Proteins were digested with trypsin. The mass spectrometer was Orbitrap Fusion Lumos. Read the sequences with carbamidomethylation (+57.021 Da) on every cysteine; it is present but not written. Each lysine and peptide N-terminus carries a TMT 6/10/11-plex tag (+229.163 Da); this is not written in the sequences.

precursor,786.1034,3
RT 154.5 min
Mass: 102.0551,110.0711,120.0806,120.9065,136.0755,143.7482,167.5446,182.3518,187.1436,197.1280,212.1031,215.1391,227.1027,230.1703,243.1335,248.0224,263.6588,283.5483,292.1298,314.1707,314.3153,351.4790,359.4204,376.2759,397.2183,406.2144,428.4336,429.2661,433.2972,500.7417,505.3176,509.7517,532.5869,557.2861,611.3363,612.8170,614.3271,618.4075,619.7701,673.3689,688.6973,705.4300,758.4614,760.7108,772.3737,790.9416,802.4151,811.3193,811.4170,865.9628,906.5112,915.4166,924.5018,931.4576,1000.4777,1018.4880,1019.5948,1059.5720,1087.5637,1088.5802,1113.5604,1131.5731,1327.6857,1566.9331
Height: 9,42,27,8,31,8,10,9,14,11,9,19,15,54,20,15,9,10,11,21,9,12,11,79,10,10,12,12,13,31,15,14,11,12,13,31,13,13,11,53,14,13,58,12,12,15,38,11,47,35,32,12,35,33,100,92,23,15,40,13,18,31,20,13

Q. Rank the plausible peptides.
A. AFYAELYHIISSNLEK (0.99)

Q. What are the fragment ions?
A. 376.2759: y1 +K | 505.3176: y2 +E | 618.4075: y3 +L | 906.5112: y6 +SSN | 1019.5948: y7 +I | 611.3363: b3 +AFY | 811.4170: b5 +AE | 924.5018: b6 +L | 1087.5637: b7 +Y | 612.8170: b8^2 +H | 1059.5720: a7 | 314.1707: internal AEL | 102.0551: imm. E | 110.0711: imm. H | 120.0806: imm. F | 136.0755: imm. Y | 230.1703: tag ion

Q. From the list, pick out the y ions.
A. y1, y2, y3, y6 and y7.

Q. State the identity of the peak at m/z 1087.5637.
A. The identity of the m/z 1087.5637 peak is b7: the first 7 residues (AFYAELY), charge 1+.

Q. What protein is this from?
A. Proteasome activator complex subunit 2 (PSME2, A0ABI7ZZT3), residues 225 to 240.

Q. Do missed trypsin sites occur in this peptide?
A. None present.